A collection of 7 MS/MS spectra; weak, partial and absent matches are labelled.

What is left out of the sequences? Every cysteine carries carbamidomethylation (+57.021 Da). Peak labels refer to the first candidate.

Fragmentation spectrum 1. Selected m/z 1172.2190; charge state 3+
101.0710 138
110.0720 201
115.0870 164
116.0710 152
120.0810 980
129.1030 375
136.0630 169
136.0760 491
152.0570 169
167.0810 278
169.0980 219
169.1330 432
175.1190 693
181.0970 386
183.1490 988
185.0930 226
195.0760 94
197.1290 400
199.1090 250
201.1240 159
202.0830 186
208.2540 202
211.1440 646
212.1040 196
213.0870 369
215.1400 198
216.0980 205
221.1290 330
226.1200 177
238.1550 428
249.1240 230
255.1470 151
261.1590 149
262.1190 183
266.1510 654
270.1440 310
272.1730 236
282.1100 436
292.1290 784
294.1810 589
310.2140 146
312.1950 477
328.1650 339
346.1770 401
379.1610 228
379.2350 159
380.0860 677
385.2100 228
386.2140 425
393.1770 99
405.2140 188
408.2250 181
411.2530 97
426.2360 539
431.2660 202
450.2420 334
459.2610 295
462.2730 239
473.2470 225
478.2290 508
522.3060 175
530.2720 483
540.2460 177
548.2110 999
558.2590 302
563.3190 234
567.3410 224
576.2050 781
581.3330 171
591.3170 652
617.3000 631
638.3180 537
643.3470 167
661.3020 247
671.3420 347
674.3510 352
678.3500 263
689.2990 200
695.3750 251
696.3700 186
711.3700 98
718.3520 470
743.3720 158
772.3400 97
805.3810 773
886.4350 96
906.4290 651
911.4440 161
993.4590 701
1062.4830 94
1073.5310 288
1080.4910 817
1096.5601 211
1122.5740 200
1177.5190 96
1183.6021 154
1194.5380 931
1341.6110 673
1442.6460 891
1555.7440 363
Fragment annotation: y1 +R = 175.1190 | y2 +P = 272.1730 | y4 +GG = 386.2140 | y5 +S = 473.2470 | y6 +G = 530.2720 | y7 +S = 617.3000 | y8 +T = 718.3520 | y9 +S = 805.3810 | y10 +T = 906.4290 | y11 +S = 993.4590 | y12 +S = 1080.4910 | y13 +N = 1194.5380 | y14 +F = 1341.6110 | y15 +T = 1442.6460 | y16 +L = 1555.7440 | b4 = 385.2100 | y2-17 = 255.1470 | y12-18 = 1062.4830 | y13-17 = 1177.5190 | y22-98^2 = 1073.5310 | b3-18 = 270.1440 | b6-18 = 581.3330 | b7-18 = 695.3750 | internal GSG = 202.0830 | internal GGP = 212.1040 | internal PIT-18 = 294.1810 | internal PVL = 310.2140 | internal PIT = 312.1950 | internal PTF-18 = 328.1650 | internal PTF = 346.1770 | internal PDS[Phospho] = 380.0860 | internal PITN = 426.2360 | internal PTFI = 459.2610 | internal PDPTF = 558.2590 | internal PDS[Phospho]PV = 576.2050 | internal PITNPD = 638.3180 | internal PDPTFI = 671.3420 | imm F = 120.0810
Candidate: SSLPITNPDPTFIPDS[Phospho]PVLTFNSSTSTSGSGGPR with an M+1 precursor (40%); SSLPIT[Phospho]NPDPTFIPDSPVLTFNSSTSTSGSGGPR with an M+1 precursor (25%); SS[Phospho]LPITNPDPTFIPDSPVLTFNSSTSTSGSGGPR with an M+1 precursor (20%); SSLPITNPDPT[Phospho]FIPDSPVLTFNSSTSTSGSGGPR with an M+1 precursor (10%)
Species: Neurospora crassa

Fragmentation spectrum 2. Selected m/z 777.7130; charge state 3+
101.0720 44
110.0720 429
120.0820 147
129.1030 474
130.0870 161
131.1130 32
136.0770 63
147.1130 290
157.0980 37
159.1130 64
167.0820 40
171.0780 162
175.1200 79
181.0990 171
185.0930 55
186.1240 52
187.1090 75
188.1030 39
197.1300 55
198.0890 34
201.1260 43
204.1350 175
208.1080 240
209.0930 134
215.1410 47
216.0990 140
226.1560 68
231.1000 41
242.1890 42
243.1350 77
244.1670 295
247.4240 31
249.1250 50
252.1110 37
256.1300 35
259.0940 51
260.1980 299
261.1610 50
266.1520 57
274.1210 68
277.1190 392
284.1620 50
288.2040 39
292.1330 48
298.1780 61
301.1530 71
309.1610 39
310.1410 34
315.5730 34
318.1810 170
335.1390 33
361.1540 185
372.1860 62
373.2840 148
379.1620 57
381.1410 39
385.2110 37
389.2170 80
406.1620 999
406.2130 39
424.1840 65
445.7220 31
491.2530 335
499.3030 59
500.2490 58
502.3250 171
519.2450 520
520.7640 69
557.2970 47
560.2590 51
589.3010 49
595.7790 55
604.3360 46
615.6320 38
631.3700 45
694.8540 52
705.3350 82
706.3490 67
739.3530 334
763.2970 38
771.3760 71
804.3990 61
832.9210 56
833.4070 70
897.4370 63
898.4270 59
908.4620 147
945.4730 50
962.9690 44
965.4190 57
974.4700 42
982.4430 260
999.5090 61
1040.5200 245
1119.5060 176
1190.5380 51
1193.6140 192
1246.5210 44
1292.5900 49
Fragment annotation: y1 +K = 147.1130 | y2 +G = 204.1350 | y3 +N = 318.1810 | y4 +A = 389.2170 | y7 +GMQ = 705.3350 | y10 +GGY = 982.4430 | y11 +H = 1119.5060 | y11^2 = 560.2590 | y12 +A = 1190.5380 | y12^2 = 595.7790 | y19^2 = 945.4730 | y1-18 = 129.1030 | y1-17 = 130.0870 | y2-18 = 186.1240 | y2-17 = 187.1090 | y3-17 = 301.1530 | y4-17 = 372.1860 | y5-17 = 500.2490 | y10-17 = 965.4190 | b2-18 = 208.1080 | b2-17 = 209.0930 | b3-18 = 309.1610 | b3-17 = 310.1410 | b4-17 = 424.1840 | b7-18 = 706.3490 | b9-18 = 908.4620 | b12-18 = 1193.6140 | b14-17^2 = 694.8540 | b16-18^2 = 804.3990 | b17-18^2 = 832.9210 | b17-17^2 = 833.4070 | b18-18^2 = 898.4270 | b19-17^2 = 962.9690 | a1 = 101.0720 | parent-18^3 = 771.3760 | internal HGG = 252.1110 | internal PSV-18 = 266.1520 | internal PSV = 284.1620 | internal GGYG = 335.1390 | internal PSVT = 385.2110 | imm H = 110.0720 | imm Y = 136.0770
Candidate: QPTNPSVTTLTAHGGYGMQANGK with an M+1 precursor (90%)
Monoisotopic mass: 2329.1121 Da
Backbone bonds with an ion: 9 of 22
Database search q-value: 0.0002
Species: Neurospora crassa

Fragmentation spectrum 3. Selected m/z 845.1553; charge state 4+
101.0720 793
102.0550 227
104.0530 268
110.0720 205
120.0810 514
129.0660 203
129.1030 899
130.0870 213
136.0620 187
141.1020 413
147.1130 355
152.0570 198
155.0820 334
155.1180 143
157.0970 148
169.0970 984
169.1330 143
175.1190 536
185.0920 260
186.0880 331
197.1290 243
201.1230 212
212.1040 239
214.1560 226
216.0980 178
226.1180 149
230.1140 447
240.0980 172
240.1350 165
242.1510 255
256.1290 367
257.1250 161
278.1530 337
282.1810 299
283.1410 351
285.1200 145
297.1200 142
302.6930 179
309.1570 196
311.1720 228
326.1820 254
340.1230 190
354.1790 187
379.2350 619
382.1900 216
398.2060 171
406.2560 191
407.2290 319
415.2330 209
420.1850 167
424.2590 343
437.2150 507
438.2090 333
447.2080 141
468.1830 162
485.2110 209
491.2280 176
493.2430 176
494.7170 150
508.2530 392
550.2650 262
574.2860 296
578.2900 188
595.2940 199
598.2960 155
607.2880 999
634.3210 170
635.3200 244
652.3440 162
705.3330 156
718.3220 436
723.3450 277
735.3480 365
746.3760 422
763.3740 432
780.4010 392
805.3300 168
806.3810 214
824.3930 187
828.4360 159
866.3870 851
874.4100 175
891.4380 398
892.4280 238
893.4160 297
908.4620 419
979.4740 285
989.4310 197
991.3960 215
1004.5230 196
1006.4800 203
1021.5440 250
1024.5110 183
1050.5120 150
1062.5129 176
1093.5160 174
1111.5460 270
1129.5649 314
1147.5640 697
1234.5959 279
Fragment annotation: y1 +K = 147.1130 | y2 +M = 278.1530 | y4 +SQ = 493.2430 | y5 +G = 550.2650 | y6 +G = 607.2880 | y7 +Q = 735.3480 | y8 +M = 866.3870 | y9 +I = 979.4740 | y10 +A = 1050.5120 | y11 +P = 1147.5640 | y11^2 = 574.2860 | y12 +S = 1234.5959 | b2 +QL = 242.1510 | y1-18 = 129.1030 | y1-17 = 130.0870 | y7-17 = 718.3220 | b3-98 = 311.1720 | b4-98 = 424.2590 | b7-98 = 652.3440 | b8-98 = 780.4010 | b9-98 = 908.4620 | b10-98 = 1021.5440 | a1 = 101.0720 | a2 = 214.1560 | internal GPG = 212.1040 | internal SPA = 256.1290 | internal GQA = 257.1250 | internal PAI = 282.1810 | internal PGQ = 283.1410 | internal PGPG = 309.1570 | internal PGQA = 354.1790 | internal PGPGQ = 437.2150 | internal PGPGQA = 508.2530 | imm M = 104.0530
Candidate: QLS[Phospho]IGNGQQIPGPGQASQTSLSPAIMQGGSQMK with an M+1 precursor (90%)
Monoisotopic mass: 3375.5952 Da
Backbone bonds with an ion: 12 of 32
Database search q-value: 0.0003
Species: Neurospora crassa

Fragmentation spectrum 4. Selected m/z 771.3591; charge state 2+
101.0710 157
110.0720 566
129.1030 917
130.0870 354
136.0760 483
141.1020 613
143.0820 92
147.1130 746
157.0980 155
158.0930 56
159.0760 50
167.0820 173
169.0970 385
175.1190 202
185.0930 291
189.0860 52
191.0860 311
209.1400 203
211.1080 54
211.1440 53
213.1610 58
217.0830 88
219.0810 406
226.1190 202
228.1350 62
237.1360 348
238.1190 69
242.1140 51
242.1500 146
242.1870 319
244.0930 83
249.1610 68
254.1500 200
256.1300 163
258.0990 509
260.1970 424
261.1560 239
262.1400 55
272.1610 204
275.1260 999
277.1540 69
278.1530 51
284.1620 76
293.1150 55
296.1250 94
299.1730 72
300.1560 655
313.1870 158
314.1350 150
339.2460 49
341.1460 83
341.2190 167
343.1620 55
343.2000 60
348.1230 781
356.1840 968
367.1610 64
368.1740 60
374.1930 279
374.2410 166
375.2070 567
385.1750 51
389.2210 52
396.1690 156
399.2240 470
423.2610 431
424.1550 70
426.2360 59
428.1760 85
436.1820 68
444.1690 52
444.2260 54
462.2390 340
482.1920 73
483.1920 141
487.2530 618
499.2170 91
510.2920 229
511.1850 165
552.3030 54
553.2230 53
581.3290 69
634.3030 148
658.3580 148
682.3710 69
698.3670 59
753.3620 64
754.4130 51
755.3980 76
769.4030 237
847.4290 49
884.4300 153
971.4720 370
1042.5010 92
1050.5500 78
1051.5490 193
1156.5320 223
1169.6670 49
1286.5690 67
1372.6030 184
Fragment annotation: y1 +K = 147.1130 | y2 +L = 260.1970 | y3 +Y = 423.2610 | y4 +S = 510.2920 | y5 +A = 581.3290 | y6 +T = 682.3710 | y7 +S = 769.4030 | y8 +D = 884.4300 | y9 +S = 971.4720 | y10 +A = 1042.5010 | y11 +N = 1156.5320 | y13 +SE = 1372.6030 | b2 +AP = 169.0970 | b3 +S = 256.1300 | b4 +E = 385.1750 | b5 +N = 499.2170 | y1-18 = 129.1030 | y1-17 = 130.0870 | y2-18 = 242.1870 | y12-18^2 = 634.3030 | b3-18 = 238.1190 | b4-18 = 367.1610 | b5-17 = 482.1920 | b6-17 = 553.2230 | a2 = 141.1020 | a3 = 228.1350 | internal PSE-18 = 296.1250 | internal PSE = 314.1350 | internal PSEN = 428.1760 | imm Y = 136.0760
Candidate: APSENASDSTASYLK with an M+1 precursor (99%)
Monoisotopic mass: 1539.7053 Da
Backbone bonds with an ion: 13 of 14
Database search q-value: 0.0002
Species: Neurospora crassa

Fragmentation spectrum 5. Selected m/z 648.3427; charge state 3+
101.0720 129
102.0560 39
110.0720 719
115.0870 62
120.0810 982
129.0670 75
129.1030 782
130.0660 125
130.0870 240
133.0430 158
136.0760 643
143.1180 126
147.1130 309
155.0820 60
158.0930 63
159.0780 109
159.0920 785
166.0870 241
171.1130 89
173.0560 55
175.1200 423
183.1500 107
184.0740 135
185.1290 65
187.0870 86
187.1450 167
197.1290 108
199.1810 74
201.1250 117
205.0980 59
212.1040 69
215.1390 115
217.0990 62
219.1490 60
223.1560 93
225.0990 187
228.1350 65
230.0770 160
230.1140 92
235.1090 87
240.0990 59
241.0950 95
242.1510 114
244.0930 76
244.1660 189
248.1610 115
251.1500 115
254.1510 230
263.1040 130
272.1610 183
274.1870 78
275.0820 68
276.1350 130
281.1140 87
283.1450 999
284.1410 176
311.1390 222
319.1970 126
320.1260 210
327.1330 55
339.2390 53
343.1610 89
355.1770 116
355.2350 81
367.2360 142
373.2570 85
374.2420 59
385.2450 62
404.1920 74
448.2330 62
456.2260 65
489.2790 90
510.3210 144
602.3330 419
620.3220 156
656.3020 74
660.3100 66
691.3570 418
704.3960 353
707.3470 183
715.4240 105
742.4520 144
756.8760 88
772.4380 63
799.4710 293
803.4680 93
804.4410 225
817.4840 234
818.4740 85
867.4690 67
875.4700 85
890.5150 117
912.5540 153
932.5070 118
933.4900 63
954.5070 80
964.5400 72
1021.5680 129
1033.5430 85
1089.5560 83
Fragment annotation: y1 +K = 147.1130 | y2 +T = 248.1610 | y3 +A = 319.1970 | y5 +PW = 602.3330 | y6 +I = 715.4240 | b10 = 1089.5560 | y1-18 = 129.1030 | y1-17 = 130.0870 | internal VQD = 343.1610 | internal PWA = 355.1770 | internal PWAT = 456.2260 | imm Q = 101.0720 | imm H = 110.0720 | imm F = 120.0810 | imm W = 159.0920
Candidate: KFVQDLADTAHIPWATK with an M+2 precursor (35%)

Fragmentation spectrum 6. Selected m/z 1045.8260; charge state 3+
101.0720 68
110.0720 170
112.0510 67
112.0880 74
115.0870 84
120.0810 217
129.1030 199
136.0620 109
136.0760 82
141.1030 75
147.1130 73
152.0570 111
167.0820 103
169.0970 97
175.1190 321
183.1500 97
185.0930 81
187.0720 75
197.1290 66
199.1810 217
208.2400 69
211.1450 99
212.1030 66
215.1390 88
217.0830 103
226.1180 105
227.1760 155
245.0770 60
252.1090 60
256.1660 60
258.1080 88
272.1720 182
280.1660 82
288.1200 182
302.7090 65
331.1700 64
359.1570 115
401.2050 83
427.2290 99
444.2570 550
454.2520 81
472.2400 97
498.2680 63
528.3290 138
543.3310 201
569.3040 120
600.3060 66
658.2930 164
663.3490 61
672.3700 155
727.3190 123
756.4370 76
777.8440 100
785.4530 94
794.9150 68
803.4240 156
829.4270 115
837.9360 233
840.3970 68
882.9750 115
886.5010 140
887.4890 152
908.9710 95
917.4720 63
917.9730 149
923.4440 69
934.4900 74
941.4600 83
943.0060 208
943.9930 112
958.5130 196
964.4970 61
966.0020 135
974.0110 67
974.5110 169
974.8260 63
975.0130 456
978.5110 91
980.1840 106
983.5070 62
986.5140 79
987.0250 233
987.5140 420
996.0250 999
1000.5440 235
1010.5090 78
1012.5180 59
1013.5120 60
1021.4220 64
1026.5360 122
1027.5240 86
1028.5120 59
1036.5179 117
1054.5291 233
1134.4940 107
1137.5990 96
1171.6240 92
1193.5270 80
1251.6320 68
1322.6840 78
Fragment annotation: y1 +R = 175.1190 | y4 +PAT = 444.2570 | y5 +V = 543.3310 | y6 +E = 672.3700 | y7 +I = 785.4530 | y8 +T = 886.5010 | y9 +N = 1000.5440 | y10 +H = 1137.5990 | y10^2 = 569.3040 | y11 +N = 1251.6320 | y12 +A = 1322.6840 | y15^2 +PSV = 803.4240 | b6 = 658.2930 | y4-17 = 427.2290 | y9-17 = 983.5070 | y15-17^2 = 794.9150 | y16-98^2 = 837.9360 | y18-98^2 = 943.0060 | b7-98 = 727.3190 | b8-98 = 840.3970 | b9-18 = 1021.4220 | b10-98 = 1054.5291 | b10-18 = 1134.4940 | imm Q = 101.0720 | imm H = 110.0720 | imm R-17 = 112.0880
Candidate: GNSRQDS[Phospho]LTIPLS[Phospho]PSVANHNTIEVPATR with an M+1 precursor (90%)
Monoisotopic mass: 3133.4595 Da
Backbone bonds with an ion: 12 of 27
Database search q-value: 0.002
Species: Neurospora crassa

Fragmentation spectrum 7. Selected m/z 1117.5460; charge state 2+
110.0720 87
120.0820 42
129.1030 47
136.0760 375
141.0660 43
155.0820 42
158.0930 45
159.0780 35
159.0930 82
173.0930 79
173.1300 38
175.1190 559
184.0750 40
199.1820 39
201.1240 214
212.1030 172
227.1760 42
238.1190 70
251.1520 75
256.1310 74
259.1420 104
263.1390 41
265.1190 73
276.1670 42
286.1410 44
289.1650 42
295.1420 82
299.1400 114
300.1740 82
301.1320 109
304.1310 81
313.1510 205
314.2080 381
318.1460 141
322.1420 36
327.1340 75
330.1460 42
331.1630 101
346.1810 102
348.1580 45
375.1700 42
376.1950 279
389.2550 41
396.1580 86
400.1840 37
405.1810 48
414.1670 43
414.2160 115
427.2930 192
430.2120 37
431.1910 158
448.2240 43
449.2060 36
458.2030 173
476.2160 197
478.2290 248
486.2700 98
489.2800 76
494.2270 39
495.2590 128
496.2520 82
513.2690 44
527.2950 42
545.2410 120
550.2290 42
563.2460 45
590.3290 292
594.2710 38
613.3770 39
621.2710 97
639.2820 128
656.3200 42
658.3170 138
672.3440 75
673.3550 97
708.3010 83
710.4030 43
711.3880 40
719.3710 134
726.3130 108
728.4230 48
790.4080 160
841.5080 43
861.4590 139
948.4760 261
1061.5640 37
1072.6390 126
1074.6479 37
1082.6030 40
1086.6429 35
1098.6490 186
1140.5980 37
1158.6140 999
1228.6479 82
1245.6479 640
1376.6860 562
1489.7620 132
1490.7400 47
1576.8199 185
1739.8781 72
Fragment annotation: y1 +R = 175.1190 | y2 +N = 289.1650 | y3 +S = 376.1950 | y4 +I = 489.2800 | y5 +T = 590.3290 | y6 +E = 719.3710 | y7 +A = 790.4080 | y9 +SA = 948.4760 | y10 +I = 1061.5640 | y11 +P = 1158.6140 | y12 +S = 1245.6479 | y13 +M = 1376.6860 | y14 +I = 1489.7620 | y15 +S = 1576.8199 | y16 +Y = 1739.8781 | b2 +GT = 159.0780 | b4 +AT = 331.1630 | b5 +Y = 494.2270 | y1-17 = 158.0930 | y11-18 = 1140.5980 | b2-18 = 141.0660 | b3-18 = 212.1030 | b4-18 = 313.1510 | b5-18 = 476.2160 | b6-18 = 639.2820 | b7-18 = 726.3130 | internal TA-18 = 155.0820 | internal TA = 173.0930 | internal SI-28 = 173.1300 | internal SI = 201.1240 | internal TY = 265.1190 | internal YY-28 = 299.1400 | internal YY = 327.1340 | internal YYS-18 = 396.1580 | internal YYS = 414.1670 | imm Y = 136.0760
Candidate: GTATYYSIMSPISAAETISNR with an M+1 precursor (99%)
Monoisotopic mass: 2232.0732 Da
Backbone bonds with an ion: 17 of 20
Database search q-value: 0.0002
Species: Neurospora crassa

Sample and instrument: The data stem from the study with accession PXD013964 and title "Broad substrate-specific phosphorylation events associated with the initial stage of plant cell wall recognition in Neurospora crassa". This sample is of Neurospora crassa origin. Protease for the digest: trypsin. These spectra were measured on Q Exactive.